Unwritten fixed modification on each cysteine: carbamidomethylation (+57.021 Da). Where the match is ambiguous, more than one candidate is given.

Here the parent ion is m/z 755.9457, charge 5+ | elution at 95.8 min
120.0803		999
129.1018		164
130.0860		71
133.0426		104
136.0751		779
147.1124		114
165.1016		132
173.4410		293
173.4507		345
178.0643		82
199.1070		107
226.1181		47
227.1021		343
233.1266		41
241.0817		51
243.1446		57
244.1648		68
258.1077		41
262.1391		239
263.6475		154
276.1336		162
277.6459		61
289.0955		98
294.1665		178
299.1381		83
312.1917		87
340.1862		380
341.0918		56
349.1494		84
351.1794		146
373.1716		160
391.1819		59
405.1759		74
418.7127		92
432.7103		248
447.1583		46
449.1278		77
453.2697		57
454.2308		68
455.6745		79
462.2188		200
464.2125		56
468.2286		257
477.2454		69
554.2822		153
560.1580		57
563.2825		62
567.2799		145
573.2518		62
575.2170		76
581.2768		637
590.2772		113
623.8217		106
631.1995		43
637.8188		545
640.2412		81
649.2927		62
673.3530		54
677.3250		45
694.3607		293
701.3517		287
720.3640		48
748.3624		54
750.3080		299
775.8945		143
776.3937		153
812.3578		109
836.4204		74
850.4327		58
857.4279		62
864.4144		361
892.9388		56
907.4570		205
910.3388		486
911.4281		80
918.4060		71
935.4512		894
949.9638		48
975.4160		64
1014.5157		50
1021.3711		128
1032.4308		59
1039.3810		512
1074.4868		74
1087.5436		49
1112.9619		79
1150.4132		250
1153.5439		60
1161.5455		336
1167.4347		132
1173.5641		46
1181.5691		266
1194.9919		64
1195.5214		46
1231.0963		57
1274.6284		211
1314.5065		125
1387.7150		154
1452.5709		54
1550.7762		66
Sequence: RHPYFYAPELLYYANKYN(+0.98)GVFQECCQAEDK with an M+1 precursor
Reliability: 85%
Other possibilities: something else (15%)
Modified residues: deamidation on N18
Molecular formula: C172H240N42O51S2
Monoisotopic mass: 3773.6919 Da
Bond coverage: 23 of 29
Order not fixed by the main ion series: R1-H2, P3-Y4, P8-E9, K16-G19
Assignments: 120.08 (imm. F); 129.10 (y_1-H2O); 130.09 (y_1-NH3); 133.04 (imm. C(cam)); 136.08 (imm. Y); 147.11 (y_1); 199.11 (PE-CO internal); 227.10 (PE internal); 243.14 (NK internal); 258.11 (QE internal); 262.14 (y_2); 276.13 (FQ internal); 277.65 (b_4 2+); 289.10 (CQ internal); 294.17 (b_2); 340.19 (PEL internal); 349.15 (YAN internal); 351.18 (b_5 2+); 373.17 (y_3-H2O); 391.18 (y_3); 405.18 (FQE internal); 432.71 (b_6 2+); 447.16 (y_7-NH3 2+); 449.13 (CCQ internal); 453.27 (PELL internal); 455.67 (y_7 2+); 462.22 (y_4); 464.21 (KYN(+0.98)G internal); 468.23 (b_7 2+); 477.25 (YANK internal); 554.28 (b_4); 573.25 (y_5-NH3); 575.22 (y_9-H2O 2+); 581.28 (b_9 2+); 590.28 (y_5); 637.82 (b_10 2+); 673.35 (a_5); 694.36 (b_11 2+); 701.35 (b_5); 750.31 (y_6); 775.89 (b_12 2+); 776.39 (b_12 2+ isotope); 836.42 (a_6); 857.43 (b_13 2+); 864.41 (b_6); 892.94 (b_14 2+); 907.46 (a_7); 910.34 (y_7); 935.45 (b_7); 949.96 (b_15 2+); 1021.37 (y_8-H2O); 1039.38 (y_8); 1074.49 (y_26 3+); 1112.96 (y_18 2+); 1150.41 (y_9-NH3); 1161.55 (b_9); 1167.43 (y_9); 1181.57 (b_19 2+); 1231.10 (b_20 2+); 1274.63 (b_10); 1314.51 (y_10); 1387.72 (b_11); 1550.78 (b_12)

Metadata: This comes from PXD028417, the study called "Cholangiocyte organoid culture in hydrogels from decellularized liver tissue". The analysed material came from Homo sapiens. The proteins were cleaved with trypsin. Peptides were fragmented with HCD and the spectra were recorded on Orbitrap Fusion.